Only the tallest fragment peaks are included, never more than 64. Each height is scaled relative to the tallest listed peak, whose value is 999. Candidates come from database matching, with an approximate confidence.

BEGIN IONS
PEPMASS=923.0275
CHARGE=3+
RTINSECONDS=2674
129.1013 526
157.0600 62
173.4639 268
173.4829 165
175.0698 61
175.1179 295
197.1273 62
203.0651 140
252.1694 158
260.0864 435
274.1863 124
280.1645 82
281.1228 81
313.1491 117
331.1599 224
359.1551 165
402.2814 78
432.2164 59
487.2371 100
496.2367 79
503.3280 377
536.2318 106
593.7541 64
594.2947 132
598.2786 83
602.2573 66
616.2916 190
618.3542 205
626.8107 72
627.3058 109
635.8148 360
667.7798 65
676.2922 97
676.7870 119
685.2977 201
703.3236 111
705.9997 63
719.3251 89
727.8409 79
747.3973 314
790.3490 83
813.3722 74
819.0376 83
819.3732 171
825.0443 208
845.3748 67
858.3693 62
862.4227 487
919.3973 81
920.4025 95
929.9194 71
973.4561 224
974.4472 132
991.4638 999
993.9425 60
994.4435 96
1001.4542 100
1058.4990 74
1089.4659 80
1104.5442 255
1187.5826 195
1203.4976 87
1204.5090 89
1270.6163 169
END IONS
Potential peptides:
1) SDGVKESSES(ph)TNT(ph)T(ph)IEDEDTKVR 60%
2) SDGVKESSEST(ph)NT(ph)T(ph)IEDEDTKVR 30%
3) SDGVKESSES(ph)T(ph)NTT(ph)IEDEDTKVR 5%
Organism: Homo sapiens
Measured neutral mass: 2766.061 Da
Explained peaks (top candidate):
| m/z | ion |
|---|---|
| 175.0698 | a2 |
| 175.1179 | y1 |
| 203.0651 | b2 |
| 252.1694 | y4++ |
| 260.0864 | b3 |
| 274.1863 | y2 |
| 331.1599 | a4 |
| 359.1551 | b4 |
| 402.2814 | y3 |
| 496.2367 | y8++ |
| 503.3280 | y4 |
| 594.2947 | y10-H3PO4++ |
| 598.2786 | b6-H2O |
| 602.2573 | b12-H3PO4++ |
| 616.2916 | b6 |
| 618.3542 | y5 |
| 703.3236 | b7 |
| 747.3973 | y6 |
| 790.3490 | b8 |
| 862.4227 | y7 |
| 919.3973 | b9 |
| 920.4025 | b9 13C |
| 973.4561 | y8-H2O |
| 974.4472 | y8-NH3 |
| 991.4638 | y8 |
| 1089.4659 | b11-H3PO4 |
| 1104.5442 | y9 |
| 1187.5826 | y10-H3PO4 |
| 1203.4976 | b12-H3PO4 |
| 1204.5090 | b12-H3PO4 13C |

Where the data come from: Taxon: Homo sapiens. Recorded for this sample: material: brain, frontal cortex; hemisphere: left; extract: TiO2 phosphopeptide enrichment. Digestion protease: trypsin. Fragmentation by HCD; spectra measured on Orbitrap Fusion.